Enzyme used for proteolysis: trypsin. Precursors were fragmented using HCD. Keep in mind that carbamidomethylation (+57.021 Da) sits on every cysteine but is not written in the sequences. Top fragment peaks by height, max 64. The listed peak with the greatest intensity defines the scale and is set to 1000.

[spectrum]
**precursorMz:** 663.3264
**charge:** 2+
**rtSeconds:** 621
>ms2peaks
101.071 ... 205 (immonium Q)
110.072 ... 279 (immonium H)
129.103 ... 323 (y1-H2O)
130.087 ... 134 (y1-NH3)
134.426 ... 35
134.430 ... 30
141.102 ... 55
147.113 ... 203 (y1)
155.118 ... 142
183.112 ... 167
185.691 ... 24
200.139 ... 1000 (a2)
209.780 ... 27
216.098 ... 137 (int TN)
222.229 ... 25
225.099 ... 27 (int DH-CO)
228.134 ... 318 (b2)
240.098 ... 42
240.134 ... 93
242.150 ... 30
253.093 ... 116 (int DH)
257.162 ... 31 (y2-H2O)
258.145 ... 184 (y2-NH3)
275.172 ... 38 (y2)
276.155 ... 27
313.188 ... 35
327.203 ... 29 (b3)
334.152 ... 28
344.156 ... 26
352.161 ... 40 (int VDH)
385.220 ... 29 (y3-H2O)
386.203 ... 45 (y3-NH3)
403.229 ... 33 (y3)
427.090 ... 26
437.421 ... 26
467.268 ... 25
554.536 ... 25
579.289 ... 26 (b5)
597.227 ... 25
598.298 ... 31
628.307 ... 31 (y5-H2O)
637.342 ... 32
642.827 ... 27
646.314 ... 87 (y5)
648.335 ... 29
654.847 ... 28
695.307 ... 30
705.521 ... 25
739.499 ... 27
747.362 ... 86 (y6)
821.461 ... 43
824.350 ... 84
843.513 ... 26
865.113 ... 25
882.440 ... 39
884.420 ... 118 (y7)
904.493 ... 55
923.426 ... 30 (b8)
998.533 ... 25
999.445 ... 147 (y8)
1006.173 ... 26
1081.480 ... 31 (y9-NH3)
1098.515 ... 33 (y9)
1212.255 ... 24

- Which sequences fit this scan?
  NIVDHTNEQQK
Assignment confidence: 0.99

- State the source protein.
  Kinesin-like protein KIF3B (Kif3b, Q61771), residues 480 to 490.

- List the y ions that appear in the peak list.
  y1, y2, y3, y5, y6, y7, y8 and y9.